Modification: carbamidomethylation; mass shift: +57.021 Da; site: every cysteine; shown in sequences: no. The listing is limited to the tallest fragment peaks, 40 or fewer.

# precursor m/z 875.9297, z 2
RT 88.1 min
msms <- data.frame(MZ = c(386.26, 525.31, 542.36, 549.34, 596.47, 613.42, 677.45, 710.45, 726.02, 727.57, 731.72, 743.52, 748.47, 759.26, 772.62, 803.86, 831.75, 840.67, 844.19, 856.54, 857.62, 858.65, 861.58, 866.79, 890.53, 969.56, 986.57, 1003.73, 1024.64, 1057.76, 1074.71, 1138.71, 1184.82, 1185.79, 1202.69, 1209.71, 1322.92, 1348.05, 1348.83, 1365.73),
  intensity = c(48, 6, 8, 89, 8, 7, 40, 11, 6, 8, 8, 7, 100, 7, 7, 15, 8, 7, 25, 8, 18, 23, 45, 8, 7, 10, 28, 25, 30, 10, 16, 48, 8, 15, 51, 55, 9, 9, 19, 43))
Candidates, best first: {"ANDQLANYIAQYPNR": "confident, 99%"}
Elemental formula: C76H115N23O25; Precursor error: +0.8 ppm; Intensity explained: 80%; Backbone bonds with an ion: 11 of 14; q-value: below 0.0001; Protein match: Amidohydrolase family protein (NWMN_2479, A0A0H3KJ04); Residues: 93-107; Species: Staphylococcus aureus; Order not shown by the fragments: N2-D3, P13-R15
Fragment matches: y3 386.26; y4 549.34; y5 677.45; y6 748.47; y7 861.58; y8 1024.64; y9 1138.71; y10 1209.71; y11 1322.92; y12++ 726.02; y14++ 840.67; b5 542.36; b6 613.42; b7 727.57; b8 890.53; b9 1003.73; b10 1074.71; b11 1202.69; b12 1365.73; y14-H2O++ 831.75; b5-NH3 525.31; b6-NH3 596.47; b7-NH3 710.45; b9-NH3 986.57; b11-H2O 1184.82; p-H2O++ 866.79

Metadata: organism=Staphylococcus aureus subsp. aureus str. Newman. Protein digestion was performed with trypsin. Fragmentation by CID. Expect fragment mass errors of up to 0.5 m/z.